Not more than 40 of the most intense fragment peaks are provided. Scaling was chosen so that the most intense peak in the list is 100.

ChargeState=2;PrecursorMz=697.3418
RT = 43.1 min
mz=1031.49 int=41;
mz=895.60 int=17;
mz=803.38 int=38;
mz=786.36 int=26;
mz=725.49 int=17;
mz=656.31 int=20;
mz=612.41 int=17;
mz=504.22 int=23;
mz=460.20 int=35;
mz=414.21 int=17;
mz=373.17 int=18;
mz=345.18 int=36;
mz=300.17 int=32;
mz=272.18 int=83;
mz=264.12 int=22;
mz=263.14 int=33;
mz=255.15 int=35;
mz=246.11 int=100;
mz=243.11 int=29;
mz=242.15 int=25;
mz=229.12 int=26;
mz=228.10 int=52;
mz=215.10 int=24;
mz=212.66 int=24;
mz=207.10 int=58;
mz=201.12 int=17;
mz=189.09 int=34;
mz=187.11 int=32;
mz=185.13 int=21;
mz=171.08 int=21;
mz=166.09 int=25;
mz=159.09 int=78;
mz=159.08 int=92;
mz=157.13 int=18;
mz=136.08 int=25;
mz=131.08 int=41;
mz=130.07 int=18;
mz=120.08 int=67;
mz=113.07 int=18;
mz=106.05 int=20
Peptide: WLNQNFIDVGTS, 99%
Modifications: none | Share of listed intensity explained: 73% | Order not fixed by the main ion series: W1-L2, Q4-N5, I7-D8
What each peak is: y1 +S (106.05), y2 +T (207.10), y3 +G (264.12), b2 +WL (300.17), b3 +N (414.21), b5 +QN (656.31), b6 +F (803.38), b8 +ID (1031.49), y2-H2O (189.09), y3-H2O (246.11), y4-H2O (345.18), y5-H2O (460.20), b6-NH3 (786.36), a2 (272.18), int GT-CO (131.08), int GT (159.08), int DV-CO (187.11), int ID-CO (201.12), int DV (215.10), int ID (229.12), int NQ (243.11), int DVGT (373.17), int NQNF (504.22), Imm-F (120.08), Imm-W (159.09)

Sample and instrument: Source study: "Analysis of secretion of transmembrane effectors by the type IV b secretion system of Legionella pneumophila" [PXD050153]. The analysed material came from Legionella pneumophila. Digested with trypsin. The measurements used Q Exactive as the mass spectrometer and HCD for fragmentation.